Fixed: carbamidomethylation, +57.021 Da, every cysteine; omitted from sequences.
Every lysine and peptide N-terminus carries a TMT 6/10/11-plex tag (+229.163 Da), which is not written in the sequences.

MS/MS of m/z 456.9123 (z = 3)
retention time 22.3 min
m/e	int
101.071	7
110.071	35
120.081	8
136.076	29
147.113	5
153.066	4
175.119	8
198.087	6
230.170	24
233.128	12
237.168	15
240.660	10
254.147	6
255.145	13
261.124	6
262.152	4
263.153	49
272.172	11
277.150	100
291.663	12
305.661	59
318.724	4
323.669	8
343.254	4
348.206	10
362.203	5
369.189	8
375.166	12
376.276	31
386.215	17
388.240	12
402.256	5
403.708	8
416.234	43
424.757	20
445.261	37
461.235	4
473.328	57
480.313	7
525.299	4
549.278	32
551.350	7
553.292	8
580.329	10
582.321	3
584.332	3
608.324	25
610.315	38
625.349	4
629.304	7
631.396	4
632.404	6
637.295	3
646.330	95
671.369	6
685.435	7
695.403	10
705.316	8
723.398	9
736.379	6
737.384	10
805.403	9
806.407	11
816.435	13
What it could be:
1. GEHGLPYNPR | 99%
Calculated monoisotopic mass: 1367.7149 Da
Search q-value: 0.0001
Protein match: Gamma-glutamylaminecyclotransferase (GGACT, A0ABI7WN98)
Neutral mass: 1367.715 Da
Order not fixed by the main ion series: G1-E2
Assigned peaks:
277.150,b(3)^2+
646.330,y(5)
305.661,b(4)^2+
416.234,b(2)
610.315,b(4)
110.071,Imm-H
549.278,y(4)
136.076,Imm-Y
230.170,tag ion
386.215,y(3)
255.145,y(2)-NH3
816.435,y(7)
388.240,a(2)
375.166,PYN internal
233.128,PY-CO internal
272.172,y(2)
695.403,a(5)
723.398,b(5)
323.669,y(5)^2+
553.292,b(3)
369.189,y(3)-NH3
175.119,y(1)
629.304,y(5)-NH3
261.124,PY internal
362.203,b(5)^2+
525.299,a(3)
582.321,a(4)

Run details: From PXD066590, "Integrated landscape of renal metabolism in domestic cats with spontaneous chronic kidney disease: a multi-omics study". The sample was taken from Felis catus. Sample details: material: kidney medulla. Cleaved with trypsin. Instrument: Orbitrap Fusion Lumos.